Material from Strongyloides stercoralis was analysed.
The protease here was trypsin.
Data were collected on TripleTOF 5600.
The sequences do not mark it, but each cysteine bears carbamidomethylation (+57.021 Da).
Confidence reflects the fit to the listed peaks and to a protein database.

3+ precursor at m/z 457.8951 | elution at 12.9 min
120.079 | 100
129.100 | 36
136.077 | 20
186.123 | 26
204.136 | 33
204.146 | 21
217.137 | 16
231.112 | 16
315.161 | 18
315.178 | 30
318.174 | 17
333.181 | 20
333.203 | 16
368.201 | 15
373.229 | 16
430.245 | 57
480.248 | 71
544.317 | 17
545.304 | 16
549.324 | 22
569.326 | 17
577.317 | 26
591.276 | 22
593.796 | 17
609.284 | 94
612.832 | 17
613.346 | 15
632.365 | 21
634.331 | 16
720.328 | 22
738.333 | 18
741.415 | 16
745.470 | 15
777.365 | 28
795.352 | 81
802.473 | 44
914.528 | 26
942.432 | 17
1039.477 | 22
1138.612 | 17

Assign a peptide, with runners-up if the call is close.
GKFPFGEEFEGK [firm]

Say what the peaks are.
120.08 (Imm-F), 186.12 (b2), 204.14 (y2), 315.16 (y3-H2O), 315.18 (b3-H2O), 333.18 (y3), 430.25 (b4), 480.25 (y4), 577.32 (b5), 591.28 (y5-H2O), 609.28 (y5), 634.33 (b6), 720.33 (y6-H2O), 738.33 (y6), 795.35 (y7), 942.43 (y8), 1039.48 (b9)

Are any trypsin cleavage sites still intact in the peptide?
Yes; the enzyme missed 1, after K2.

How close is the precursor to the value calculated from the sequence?
Calculated m/z: 457.8908; error: +9.3 ppm.

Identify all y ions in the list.
y2, y3, y4, y5, y6, y7 and y8.

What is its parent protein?
2-oxoglutarate dehydrogenase, mitochondrial (A0A0K0E926), residues 805 to 816.